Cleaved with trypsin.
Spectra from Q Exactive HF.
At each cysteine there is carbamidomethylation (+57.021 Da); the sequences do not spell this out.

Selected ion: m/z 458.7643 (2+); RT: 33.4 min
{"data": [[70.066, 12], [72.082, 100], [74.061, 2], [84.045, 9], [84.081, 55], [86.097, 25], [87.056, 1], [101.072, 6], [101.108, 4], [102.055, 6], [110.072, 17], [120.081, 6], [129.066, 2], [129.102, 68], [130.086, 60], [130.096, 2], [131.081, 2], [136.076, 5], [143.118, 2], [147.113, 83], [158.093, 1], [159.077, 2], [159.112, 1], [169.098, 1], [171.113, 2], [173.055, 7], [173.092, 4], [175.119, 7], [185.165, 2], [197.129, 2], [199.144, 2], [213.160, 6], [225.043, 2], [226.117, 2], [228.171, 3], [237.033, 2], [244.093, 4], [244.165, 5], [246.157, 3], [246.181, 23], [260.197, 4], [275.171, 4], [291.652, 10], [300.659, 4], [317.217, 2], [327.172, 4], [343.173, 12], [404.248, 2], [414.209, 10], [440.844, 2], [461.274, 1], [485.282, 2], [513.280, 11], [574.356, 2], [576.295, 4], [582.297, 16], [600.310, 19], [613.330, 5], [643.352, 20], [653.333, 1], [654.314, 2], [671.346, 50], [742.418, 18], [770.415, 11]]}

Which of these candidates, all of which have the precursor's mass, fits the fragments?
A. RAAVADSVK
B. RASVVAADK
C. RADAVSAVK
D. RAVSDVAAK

RADAVSAVK, labeled C. Matched b and y ions per candidate: 4 for A, 2 for B, 12 for C and 2 for D.

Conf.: 99%
Annotation: y1 at 147.113, y2 at 246.181, y3 at 317.217, y4 at 404.248, y6 at 574.356, b3 at 343.173, b4 at 414.209, b5 at 513.280, b6 at 600.310, b6 2+ at 300.659, b7 at 671.346, b8 at 770.415, y1-H2O at 129.102, y1-NH3 at 130.086, y2-H2O at 228.171, b6-H2O at 582.297, b6-H2O 2+ at 291.652, b7-H2O at 653.333, b7-NH3 at 654.314, b7-H2O 2+ at 327.172, a5 at 485.282, a7 at 643.352, a8 at 742.418, internal-SA-CO at 131.081, internal-AV-CO at 143.118, internal-SA at 159.077, internal-AV at 171.113, imm(V) at 72.082, imm(K-NH3) at 84.081, imm(K) at 101.108